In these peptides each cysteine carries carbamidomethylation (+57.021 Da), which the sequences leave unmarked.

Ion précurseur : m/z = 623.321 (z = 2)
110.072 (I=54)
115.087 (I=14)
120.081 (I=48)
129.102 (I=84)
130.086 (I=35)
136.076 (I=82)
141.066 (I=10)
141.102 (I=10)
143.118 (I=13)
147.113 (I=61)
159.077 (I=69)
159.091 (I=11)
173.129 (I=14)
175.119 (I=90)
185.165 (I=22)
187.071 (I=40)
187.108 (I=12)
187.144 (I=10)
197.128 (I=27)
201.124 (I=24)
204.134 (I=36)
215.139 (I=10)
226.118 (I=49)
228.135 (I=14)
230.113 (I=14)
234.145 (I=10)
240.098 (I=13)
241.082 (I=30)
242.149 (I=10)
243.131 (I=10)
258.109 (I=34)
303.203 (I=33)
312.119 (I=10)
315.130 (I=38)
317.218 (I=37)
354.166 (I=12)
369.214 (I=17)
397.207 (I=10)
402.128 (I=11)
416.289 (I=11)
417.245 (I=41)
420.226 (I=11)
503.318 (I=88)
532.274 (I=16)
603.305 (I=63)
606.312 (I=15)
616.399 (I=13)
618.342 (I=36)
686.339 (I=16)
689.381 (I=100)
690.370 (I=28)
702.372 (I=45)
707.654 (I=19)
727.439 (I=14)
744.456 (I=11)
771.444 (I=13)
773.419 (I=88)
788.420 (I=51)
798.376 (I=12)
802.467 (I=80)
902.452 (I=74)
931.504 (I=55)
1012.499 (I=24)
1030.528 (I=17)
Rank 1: DAQELADSLGVK 0.99
Modified residues: none | Elemental formula: C52H88N14O21 | Bonds covered: 9 of 11 | Protein match: Eukaryotic translation initiation factor 5B (408556, A0A7M7GQQ5) | Protein positions: 874-885 | Organism: Apis mellifera | Neutral mass: 1244.627 Da
Assigned peaks: 147.113 -> y(1) +K; 303.203 -> y(3) +GV; 416.289 -> y(4) +L; 503.318 -> y(5) +S; 618.342 -> y(6) +D; 689.381 -> y(7) +A; 802.467 -> y(8) +L; 931.504 -> y(9) +E; 187.071 -> b(2) +DA; 315.130 -> b(3) +Q; 129.102 -> y(1)-18; 130.086 -> y(1)-17; 159.077 -> a(2)

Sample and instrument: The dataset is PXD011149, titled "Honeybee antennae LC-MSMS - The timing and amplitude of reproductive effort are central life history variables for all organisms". The sample was taken from Apis mellifera. The proteins were cleaved with trypsin. The spectra were recorded on Q Exactive.